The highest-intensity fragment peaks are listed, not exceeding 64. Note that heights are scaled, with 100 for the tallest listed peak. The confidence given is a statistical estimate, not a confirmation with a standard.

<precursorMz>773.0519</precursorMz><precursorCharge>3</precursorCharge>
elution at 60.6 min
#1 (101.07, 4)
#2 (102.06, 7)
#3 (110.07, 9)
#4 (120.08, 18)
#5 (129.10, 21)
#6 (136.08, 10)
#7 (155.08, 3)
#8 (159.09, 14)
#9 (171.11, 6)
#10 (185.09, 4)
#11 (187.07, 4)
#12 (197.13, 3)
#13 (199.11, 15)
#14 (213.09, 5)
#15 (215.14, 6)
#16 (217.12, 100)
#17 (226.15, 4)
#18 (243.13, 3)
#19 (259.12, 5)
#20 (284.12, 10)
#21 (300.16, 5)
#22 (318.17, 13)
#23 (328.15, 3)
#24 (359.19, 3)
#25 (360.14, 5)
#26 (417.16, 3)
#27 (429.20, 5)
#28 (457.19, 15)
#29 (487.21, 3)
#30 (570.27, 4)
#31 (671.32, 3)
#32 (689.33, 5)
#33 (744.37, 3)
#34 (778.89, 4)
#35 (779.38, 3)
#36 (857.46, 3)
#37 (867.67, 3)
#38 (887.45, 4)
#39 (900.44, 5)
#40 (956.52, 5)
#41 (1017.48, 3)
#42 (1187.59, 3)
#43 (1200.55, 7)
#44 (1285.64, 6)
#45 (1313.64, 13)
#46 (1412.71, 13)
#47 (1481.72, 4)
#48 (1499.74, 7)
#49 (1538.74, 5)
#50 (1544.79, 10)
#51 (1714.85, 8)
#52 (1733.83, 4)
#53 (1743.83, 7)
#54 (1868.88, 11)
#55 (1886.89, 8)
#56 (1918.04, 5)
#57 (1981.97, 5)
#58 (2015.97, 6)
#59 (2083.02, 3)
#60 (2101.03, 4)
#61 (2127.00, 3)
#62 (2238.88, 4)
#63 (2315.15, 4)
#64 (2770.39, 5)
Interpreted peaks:
y1-H2O+ 102.06
W immonium 159.09
a2+ 171.11
internal IT-H2O 197.13
b2+ 199.11
internal IT 215.14
y2+ 217.12
internal PK 226.15
a3+ 300.16
y3+ 318.17
b3+ 328.15
internal LGST 359.19
internal TEE 360.14
a4+ 429.20
b4+ 457.19
b15++ 778.89
b17++ 900.44
b11+ 1200.55
a12+ 1285.64
b12+ 1313.64
b13+ 1412.71
b14-H2O+ 1481.72
b14+ 1499.74
b15-H2O+ 1538.74
b18-H2O+ 1868.88
b18+ 1886.89
b19-H2O+ 1981.97
b20-H2O+ 2083.02
b20+ 2101.03
Candidates:
1. PTEEPKLGSTC[Carbamidomethyl]LVSGWGSITPT, near certain, 99%
Molecular formula: C101H161N25O35S; Neutral mass: 2316.134 Da

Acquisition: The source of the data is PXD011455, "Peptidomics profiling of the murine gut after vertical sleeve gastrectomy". Material from Mus musculus was analysed. No protease was added before measurement. Spectrometer: Q Exactive.